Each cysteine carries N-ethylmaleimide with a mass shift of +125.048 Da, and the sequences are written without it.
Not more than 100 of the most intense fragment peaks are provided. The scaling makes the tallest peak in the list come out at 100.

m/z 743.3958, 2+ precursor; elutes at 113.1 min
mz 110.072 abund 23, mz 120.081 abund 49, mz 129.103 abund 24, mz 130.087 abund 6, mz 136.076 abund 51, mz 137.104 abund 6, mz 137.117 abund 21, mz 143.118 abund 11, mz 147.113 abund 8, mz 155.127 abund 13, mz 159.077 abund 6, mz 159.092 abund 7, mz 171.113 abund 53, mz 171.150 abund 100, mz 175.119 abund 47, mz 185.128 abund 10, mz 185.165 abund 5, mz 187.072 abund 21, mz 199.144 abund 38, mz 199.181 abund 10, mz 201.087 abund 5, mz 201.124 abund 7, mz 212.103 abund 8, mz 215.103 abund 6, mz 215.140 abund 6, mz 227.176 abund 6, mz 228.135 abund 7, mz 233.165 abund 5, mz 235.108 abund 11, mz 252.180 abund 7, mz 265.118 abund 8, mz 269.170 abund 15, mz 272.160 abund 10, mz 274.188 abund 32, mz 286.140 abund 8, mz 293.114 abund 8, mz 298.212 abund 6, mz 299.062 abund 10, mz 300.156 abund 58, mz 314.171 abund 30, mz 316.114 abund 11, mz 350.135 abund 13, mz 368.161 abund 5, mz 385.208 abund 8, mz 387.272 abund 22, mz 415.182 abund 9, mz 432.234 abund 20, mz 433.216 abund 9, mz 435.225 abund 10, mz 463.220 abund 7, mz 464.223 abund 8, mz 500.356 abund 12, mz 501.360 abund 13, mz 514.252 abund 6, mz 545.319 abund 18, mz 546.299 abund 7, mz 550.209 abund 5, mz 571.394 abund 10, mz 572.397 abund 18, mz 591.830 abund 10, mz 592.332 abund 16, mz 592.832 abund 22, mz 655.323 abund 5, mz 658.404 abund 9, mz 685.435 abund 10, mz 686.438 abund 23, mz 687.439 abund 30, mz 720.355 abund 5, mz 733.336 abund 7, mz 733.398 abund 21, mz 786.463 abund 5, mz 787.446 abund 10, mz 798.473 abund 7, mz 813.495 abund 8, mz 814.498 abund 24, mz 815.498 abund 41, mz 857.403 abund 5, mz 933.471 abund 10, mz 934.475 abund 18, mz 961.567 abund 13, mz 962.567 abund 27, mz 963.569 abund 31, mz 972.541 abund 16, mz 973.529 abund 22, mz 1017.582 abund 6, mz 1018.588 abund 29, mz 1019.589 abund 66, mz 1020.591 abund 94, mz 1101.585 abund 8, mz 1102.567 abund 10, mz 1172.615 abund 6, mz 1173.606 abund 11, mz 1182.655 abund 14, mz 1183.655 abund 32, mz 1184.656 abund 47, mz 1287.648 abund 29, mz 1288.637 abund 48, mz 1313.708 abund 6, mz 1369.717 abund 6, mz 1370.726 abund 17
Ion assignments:
155.13	y1
269.17	y2
432.23	y3
545.32	y4
658.40	y5
786.46	y6
972.54	y7
1101.59	y8
1172.62	y9
1287.65	y10
199.14	b2
314.17	b3
385.21	b4
514.25	b5
137.12	y1-H2O
171.15	a2
286.14	int. VDA
316.11	int. DAE
415.18	int. VDAE
136.08	Y immonium
159.09	W immonium
Peptide call: VVDAEWQILYNK[Label:13C(6)15N(2)] (99%)
Modifications: a heavy SILAC label on K12 | Calculated mass: 1484.7755 Da | Mass error: +1.1 ppm | Intensity explained: 24% | Backbone bonds with an ion: 10 of 11 | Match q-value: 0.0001 | From protein: T-complex protein 1 subunit eta (CCT7, Q9VHL2) | Location: 265-276 | Taxon: Drosophila melanogaster

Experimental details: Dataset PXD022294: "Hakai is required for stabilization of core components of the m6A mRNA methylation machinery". The sample is from Drosophila melanogaster. Recorded for this sample: strain: S2R+; material: cells; silac mix: Hakai knockdown (heavy) vs lacZ control knockdown (light), forward. Digested with trypsin. The instrument in this experiment was Q Exactive Plus; ions were fragmented by HCD.